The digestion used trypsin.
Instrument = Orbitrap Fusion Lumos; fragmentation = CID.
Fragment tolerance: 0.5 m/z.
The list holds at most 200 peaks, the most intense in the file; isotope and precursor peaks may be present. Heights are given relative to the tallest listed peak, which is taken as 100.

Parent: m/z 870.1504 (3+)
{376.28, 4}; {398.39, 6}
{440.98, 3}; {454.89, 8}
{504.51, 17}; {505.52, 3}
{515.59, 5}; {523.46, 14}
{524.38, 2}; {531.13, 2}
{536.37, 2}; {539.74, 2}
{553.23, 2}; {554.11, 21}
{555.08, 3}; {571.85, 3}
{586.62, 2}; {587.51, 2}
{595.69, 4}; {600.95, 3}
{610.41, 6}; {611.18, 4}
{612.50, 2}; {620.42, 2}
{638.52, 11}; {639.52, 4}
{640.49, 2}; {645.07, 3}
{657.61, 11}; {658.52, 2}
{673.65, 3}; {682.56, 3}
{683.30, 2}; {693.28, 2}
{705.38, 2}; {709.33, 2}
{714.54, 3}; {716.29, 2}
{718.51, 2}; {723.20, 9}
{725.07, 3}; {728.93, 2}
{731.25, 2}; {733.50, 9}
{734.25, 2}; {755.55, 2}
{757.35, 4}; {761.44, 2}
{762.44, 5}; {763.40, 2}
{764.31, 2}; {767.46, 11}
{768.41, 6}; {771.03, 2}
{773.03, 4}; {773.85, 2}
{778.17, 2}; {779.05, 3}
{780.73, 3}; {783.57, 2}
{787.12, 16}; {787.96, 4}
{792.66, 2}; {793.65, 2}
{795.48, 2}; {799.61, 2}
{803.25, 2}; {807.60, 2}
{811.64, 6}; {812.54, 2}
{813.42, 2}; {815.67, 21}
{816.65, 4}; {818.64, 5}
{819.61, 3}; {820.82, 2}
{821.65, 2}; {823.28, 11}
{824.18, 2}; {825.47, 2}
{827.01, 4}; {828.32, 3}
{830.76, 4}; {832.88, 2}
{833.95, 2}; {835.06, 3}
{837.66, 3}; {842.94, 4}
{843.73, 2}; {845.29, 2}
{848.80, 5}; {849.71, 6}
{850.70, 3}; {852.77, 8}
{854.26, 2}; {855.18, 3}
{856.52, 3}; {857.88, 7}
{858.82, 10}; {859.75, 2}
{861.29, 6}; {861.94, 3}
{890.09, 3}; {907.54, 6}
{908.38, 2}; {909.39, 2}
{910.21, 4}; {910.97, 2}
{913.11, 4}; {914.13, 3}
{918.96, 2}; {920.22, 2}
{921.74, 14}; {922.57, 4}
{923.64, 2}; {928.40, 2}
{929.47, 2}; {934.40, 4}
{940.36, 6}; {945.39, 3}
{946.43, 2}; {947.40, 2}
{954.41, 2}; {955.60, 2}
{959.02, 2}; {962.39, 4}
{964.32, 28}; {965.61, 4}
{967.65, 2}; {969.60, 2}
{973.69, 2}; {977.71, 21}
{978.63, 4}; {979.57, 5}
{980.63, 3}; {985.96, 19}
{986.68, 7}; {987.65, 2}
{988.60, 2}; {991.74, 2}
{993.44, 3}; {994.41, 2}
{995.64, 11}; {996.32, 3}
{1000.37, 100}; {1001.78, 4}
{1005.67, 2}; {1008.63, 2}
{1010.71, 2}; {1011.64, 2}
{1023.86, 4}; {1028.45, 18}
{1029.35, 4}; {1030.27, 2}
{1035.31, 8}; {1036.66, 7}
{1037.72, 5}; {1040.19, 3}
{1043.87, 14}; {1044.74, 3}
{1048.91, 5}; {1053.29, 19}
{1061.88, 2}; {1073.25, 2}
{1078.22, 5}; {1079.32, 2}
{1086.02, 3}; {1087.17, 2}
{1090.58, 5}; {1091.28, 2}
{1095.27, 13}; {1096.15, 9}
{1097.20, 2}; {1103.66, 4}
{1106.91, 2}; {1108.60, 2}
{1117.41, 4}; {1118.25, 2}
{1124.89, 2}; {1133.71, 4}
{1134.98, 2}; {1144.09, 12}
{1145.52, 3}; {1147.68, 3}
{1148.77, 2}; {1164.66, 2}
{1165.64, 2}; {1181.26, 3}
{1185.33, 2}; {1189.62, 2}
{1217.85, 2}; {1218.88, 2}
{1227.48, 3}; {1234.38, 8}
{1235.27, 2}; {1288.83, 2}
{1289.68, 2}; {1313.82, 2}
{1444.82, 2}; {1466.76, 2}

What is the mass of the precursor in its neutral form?
It is 2607.429 Da, since (m/z − 1.00728) × 3 gives that value.

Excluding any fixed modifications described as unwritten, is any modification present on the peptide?
Yes. The peptide carries the following: a TMT 6/10/11-plex tag on the N-terminus, a TMT 6/10/11-plex tag on K1 and a TMT 6/10/11-plex tag on K17.

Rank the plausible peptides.
1. [+229.1629]-K[+229.1629]LEAELGNMQGLVEDFK[+229.1629] (prob. 0.90)

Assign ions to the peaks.
815.67  b(11) 2+
985.96  b(14) 2+
787.12  b(10) 2+
921.74  b(13) 2+
1043.87  b(15) 2+
523.46  y(2)
638.52  y(3)
767.46  y(4)
657.61  b(8) 2+
723.20  b(9) 2+
1036.66  y(7)
768.41  y(4) 13C
1037.72  y(7) 13C
979.57  y(6)
639.52  y(3) 13C
376.28  y(1)
980.63  y(6) 13C
1164.66  y(8)
524.38  y(2) 13C
1165.64  y(8) 13C

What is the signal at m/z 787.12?
The m/z 787.12 peak is b(10) 2+, meaning the first 10 residues (KLEAELGNMQ), charge 2+.